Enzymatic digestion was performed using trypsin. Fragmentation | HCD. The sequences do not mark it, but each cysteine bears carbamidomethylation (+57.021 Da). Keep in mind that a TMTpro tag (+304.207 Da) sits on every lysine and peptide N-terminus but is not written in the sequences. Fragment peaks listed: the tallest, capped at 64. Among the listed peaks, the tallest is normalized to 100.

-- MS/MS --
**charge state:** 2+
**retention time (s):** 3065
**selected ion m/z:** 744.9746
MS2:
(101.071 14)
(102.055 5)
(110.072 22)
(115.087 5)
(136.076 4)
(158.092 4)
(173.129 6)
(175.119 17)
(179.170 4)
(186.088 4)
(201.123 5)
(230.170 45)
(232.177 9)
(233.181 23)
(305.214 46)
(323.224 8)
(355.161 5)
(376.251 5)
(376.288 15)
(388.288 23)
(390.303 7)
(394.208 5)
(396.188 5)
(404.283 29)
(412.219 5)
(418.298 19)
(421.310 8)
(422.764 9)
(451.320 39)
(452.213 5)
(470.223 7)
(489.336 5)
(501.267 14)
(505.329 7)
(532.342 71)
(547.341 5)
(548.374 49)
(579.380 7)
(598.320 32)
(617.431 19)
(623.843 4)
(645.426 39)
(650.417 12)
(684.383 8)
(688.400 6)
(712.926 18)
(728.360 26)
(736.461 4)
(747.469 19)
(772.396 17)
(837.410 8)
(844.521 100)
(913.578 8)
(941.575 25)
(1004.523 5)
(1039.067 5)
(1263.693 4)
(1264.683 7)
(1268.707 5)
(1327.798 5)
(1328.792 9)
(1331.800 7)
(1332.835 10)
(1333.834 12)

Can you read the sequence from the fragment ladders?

A neutral mass of 1487.935 Da follows from the precursor at m/z 744.9746 with charge 2+.

Series: y; read from: C-terminus; start: water plus a proton (19.018):
y1 451.320: +432.302 = K(+304.21)
y2 579.380: +128.060 = Q
y3 650.417: +71.037 = A
y4 747.469: +97.052 = P
y5 844.521: +97.052 = P
Mass difference, last y ion to MH+: 644.42 = a gap (residues unknown)

The b-ion series, read from the N-terminus, with a start of 1.007 (one proton):
b1 404.283: +403.276 = V with the terminal +304.21
b2 532.342: +128.059 = Q
b3 645.426: +113.084 = L/I

The matched sequence, VQIPPAQK, has a theoretical mass of 1487.932 Da. The ladders do not distinguish L from I.

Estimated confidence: 99%
Annotation:
| m/z | ion |
|---|---|
| 844.521 | y5 |
| 532.342 | b2 |
| 305.214 | cleaved tag |
| 645.426 | b3 |
| 451.320 | y1 |
| 404.283 | b1 |
| 617.431 | a3 |
| 747.469 | y4 |
| 376.288 | a1 |
| 101.071 | imm. Q |
| 650.417 | y3 |
| 422.764 | y5^2+ |
| 579.380 | y2 |
| 394.208 | PPAQ internal |
| 736.461 | precursor-17^2+ |